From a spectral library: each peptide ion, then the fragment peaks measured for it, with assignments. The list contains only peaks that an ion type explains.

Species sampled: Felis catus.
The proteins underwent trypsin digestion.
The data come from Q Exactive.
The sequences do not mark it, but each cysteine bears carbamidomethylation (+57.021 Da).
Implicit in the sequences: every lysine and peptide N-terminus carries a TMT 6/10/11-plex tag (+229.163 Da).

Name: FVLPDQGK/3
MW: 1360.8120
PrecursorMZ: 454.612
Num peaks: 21
101.072 10 Imm-Q
120.081 8 Imm-F
185.092 12 int. PD-28
213.087 21 int. PD
230.170 75 tag ion
272.670 5 y3-17^2+
341.147 5 int. PDQ
349.243 15 a1
376.277 28 y1
377.239 66 b1
378.707 3 y5-17^2+
433.298 65 y2
448.312 22 a2
476.308 100 b2
493.297 4 y7^2+
544.330 26 y3-17
589.392 61 b3
659.361 6 y4-17
676.384 18 y4
773.435 4 y5
801.471 8 b5
P(correct): 0.99

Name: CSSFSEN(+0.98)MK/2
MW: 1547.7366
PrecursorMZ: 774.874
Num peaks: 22
120.081 7 Imm-F
133.043 2 Imm-C(cam)
230.170 100 tag ion
362.207 12 a1
376.275 26 y1
390.203 14 b1
449.238 2 a2
477.233 7 b2
507.316 36 y2
536.269 5 a3
564.262 7 b3
622.343 7 y3
683.335 6 a4
711.330 5 b4
751.380 2 y4
765.874 5 precursor-18^2+
798.357 4 b5
838.412 6 y5
927.403 5 b6
1042.429 21 b7
1159.544 5 y8
1173.457 2 b8
P(correct): 0.99

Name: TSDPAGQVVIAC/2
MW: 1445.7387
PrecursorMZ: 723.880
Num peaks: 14
101.072 9 Imm-Q
133.043 23 Imm-C(cam)
179.049 67 y1
230.171 100 tag ion
250.086 41 y2
354.178 4 int. PAGQ
533.277 69 b3
630.326 11 b4
701.368 31 b5
758.391 16 b6
858.449 7 a7
886.448 71 b7
985.514 25 b8
1084.590 18 b9
P(correct): 0.99

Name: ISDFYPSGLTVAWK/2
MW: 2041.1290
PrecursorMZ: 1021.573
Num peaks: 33
120.081 16 Imm-F
136.076 12 Imm-Y
159.092 13 Imm-W
230.170 100 tag ion
242.114 3 int. PSG
261.125 2 int. YP
315.259 22 a1
343.255 28 b1
355.198 3 int. PSGL
376.276 42 y1
430.286 11 b2
456.248 3 int. PSGLT
527.304 3 b3-18
545.314 85 b3
555.312 3 int. PSGLTV
562.356 28 y2
633.392 25 y3
664.389 8 a4
692.383 36 b4
732.465 9 y4
827.454 19 a5
833.514 8 y5
855.445 36 b5
1003.610 2 y7
1012.573 4 precursor-18^2+
1013.078 7 precursor-18^2+ 13C
1039.529 3 b7
1096.545 2 b8
1097.543 3 b8 13C
1187.701 31 y9
1409.736 3 b11
1480.775 7 b12
1497.832 4 y11
P(correct): 0.99